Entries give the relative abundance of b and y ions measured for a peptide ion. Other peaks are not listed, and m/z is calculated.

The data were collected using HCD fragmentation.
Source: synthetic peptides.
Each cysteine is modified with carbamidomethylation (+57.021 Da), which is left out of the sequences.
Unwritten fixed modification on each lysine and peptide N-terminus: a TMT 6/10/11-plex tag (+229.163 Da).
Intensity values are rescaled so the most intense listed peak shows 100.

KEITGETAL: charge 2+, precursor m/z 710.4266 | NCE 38
132.102 (Intensität 9) <y1>
203.139 (Intensität 12) <y2>
304.187 (Intensität 3) <y3>
465.805 (Intensität 21) <b4^2>
494.316 (Intensität 21) <b5^2>
558.837 (Intensität 100) <b6^2>
609.361 (Intensität 75) <b7^2>
644.879 (Intensität 29) <b8^2>
716.471 (Intensität 8) <b2>
829.555 (Intensität 4) <b3>
930.602 (Intensität 3) <b4>
987.624 (Intensität 3) <b5>
1116.667 (Intensität 7) <b6>
1217.714 (Intensität 2) <b7>

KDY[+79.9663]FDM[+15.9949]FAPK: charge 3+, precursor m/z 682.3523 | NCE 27
237.168 (Intensität 3) <y2^2>
294.218 (Intensität 3) <b1^2>
351.731 (Intensität 26) <b2^2>
376.276 (Intensität 5) <y1>
473.246 (Intensität 4) <b3^2>
473.328 (Intensität 70) <y2>
544.366 (Intensität 18) <y3>
546.780 (Intensität 6) <b4^2>
604.294 (Intensität 100) <b5^2>
677.811 (Intensität 26) <b6^2>
691.434 (Intensität 13) <y4>
751.346 (Intensität 23) <b7^2>
786.864 (Intensität 61) <b8^2>
838.469 (Intensität 21) <y5>
945.485 (Intensität 10) <b3>
953.496 (Intensität 2) <y6>
1207.580 (Intensität 2) <b5>
1343.594 (Intensität 3) <y8>

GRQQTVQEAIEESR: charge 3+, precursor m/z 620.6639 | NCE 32
175.119 (Intensität 19) <y1>
222.150 (Intensität 4) <b2^2>
262.151 (Intensität 100) <y2>
286.179 (Intensität 6) <b3^2>
350.209 (Intensität 5) <b4^2>
391.194 (Intensität 18) <y3>
400.732 (Intensität 10) <b5^2>
450.267 (Intensität 12) <b6^2>
481.233 (Intensität 1) <y8^2>
514.296 (Intensität 18) <b7^2>
520.236 (Intensität 10) <y4>
578.817 (Intensität 36) <b8^2>
614.336 (Intensität 44) <b9^2>
633.320 (Intensität 10) <y5>
670.878 (Intensität 29) <b10^2>
704.357 (Intensität 19) <y6>
735.399 (Intensität 50) <b11^2>
799.920 (Intensität 85) <b12^2>
833.400 (Intensität 15) <y7>
843.436 (Intensität 12) <b13^2>
899.526 (Intensität 3) <b6>
961.458 (Intensität 20) <y8>
1027.585 (Intensität 1) <b7>
1060.527 (Intensität 5) <y9>
1161.575 (Intensität 2) <y10>
1227.664 (Intensität 2) <b9>
1289.633 (Intensität 2) <y11>

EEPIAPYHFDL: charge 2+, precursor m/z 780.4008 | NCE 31
359.213 (Intensität 6) <b1>
394.197 (Intensität 2) <y3>
488.255 (Intensität 24) <b2>
531.256 (Intensität 24) <y4>
583.806 (Intensität 53) <b8^2>
585.308 (Intensität 5) <b3>
657.340 (Intensität 16) <b9^2>
698.392 (Intensität 29) <b4>
714.854 (Intensität 39) <b10^2>
769.429 (Intensität 100) <b5>
791.372 (Intensität 23) <y6>
862.409 (Intensität 6) <y7>
866.482 (Intensität 8) <b6>
1029.545 (Intensität 100) <b7>
1072.546 (Intensität 6) <y9>
1166.604 (Intensität 3) <b8>